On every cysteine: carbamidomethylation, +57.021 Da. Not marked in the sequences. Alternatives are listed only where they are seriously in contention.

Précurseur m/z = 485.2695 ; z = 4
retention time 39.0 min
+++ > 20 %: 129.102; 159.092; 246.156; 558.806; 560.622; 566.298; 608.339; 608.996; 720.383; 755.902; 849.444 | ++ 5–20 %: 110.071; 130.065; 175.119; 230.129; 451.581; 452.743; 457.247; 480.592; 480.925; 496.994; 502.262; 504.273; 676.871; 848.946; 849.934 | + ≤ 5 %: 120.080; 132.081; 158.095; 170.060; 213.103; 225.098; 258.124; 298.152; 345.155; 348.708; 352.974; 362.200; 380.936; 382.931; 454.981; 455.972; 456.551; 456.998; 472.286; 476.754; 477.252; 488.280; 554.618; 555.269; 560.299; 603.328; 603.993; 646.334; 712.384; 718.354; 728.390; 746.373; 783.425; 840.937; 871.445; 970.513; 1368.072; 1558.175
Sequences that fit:
1. IKWASHVLTREELEAR 99%
Modifications: none | Elemental formula: C86H140N26O25 | Explained intensity: 64% | Protein's organism: Homo sapiens | Precursor neutral mass: 1937.049 Da | Order not fixed by the main ion series: T9-R10, L13-E14
Ion assignments:
* 110.071 = immonium H
* 158.095 = y1-NH3
* 159.092 = immonium W
* 175.119 = y1
* 225.098 = internal SH
* 230.129 = internal WA-CO
* 246.156 = y2
* 258.124 = internal WA
* 345.155 = internal WAS
* 362.200 = b6^2
* 451.581 = y11^3
* 456.998 = y15^4
* 457.247 = y15^4 iso1
* 480.592 = y12^3
* 480.925 = y12^3 iso1
* 488.280 = y4
* 502.262 = y8^2
* 504.273 = y13^3
* 558.806 = y9^2
* 566.298 = y14^3
* 608.339 = y10^2
* 608.996 = y15^3
* 676.871 = y11^2
* 720.383 = y12^2
* 746.373 = y6
* 755.902 = y13^2
* 848.946 = y14^2
* 849.444 = y14^2 iso1

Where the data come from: Organism: Homo sapiens. The digesting enzyme was trypsin. Fragmentation | HCD.